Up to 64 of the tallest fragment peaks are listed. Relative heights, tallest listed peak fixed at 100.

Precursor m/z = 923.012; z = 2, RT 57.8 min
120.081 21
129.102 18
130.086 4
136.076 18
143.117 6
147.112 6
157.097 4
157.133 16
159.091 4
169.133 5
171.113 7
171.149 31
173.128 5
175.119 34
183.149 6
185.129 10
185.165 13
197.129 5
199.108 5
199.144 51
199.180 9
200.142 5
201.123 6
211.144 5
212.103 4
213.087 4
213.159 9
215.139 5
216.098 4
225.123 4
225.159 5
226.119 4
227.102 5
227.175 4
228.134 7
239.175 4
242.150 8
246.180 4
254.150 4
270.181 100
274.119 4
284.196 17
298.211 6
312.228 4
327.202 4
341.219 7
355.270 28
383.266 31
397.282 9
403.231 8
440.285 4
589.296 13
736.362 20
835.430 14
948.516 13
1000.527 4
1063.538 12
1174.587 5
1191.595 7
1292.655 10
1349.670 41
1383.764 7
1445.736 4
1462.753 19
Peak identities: b3 270.181 | b2 199.144 | y12 1349.670 | y1 175.119 | a2 171.149 | b4 383.266 | a4 355.270 | imm(F) 120.081 | y6 736.362 | y13 1462.753 | int(VAI) 284.196 | int(AI-CO) 157.133 | y7 835.430 | y5 589.296 | y8 948.516 | int(IV-CO) 185.165 | y9 1063.538 | y11 1292.655 | int(AI) 185.129 | int(IV) 213.159 | int(II-CO) 199.180 | int(VAII) 397.282 | y3 403.231 | int(VA) 171.113 | y10 1191.595 | int(VA-CO) 143.117 | int(AII) 298.211 | int(II) 227.175 | y13-NH3 1445.736
Best candidate: VVAIIGTQDIVFGEIDR (secure, 99%)
Formula: C83H137N21O26
Bond coverage: 13 of 16
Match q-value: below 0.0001
Protein: NADH dehydrogenase [ubiquinone] iron-sulfur protein 2, mitochondrial (Ndufs2, Q91WD5)

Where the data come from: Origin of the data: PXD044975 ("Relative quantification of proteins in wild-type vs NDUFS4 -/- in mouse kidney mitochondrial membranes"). The sample derives from Mus musculus. Recorded for this sample: material: kidney mitochondrial membranes; genotype: wild type; health: healthy; time: age 4-5 weeks. The digesting enzyme was trypsin. Instrument used: Q Exactive HF. Fragmentation used: HCD.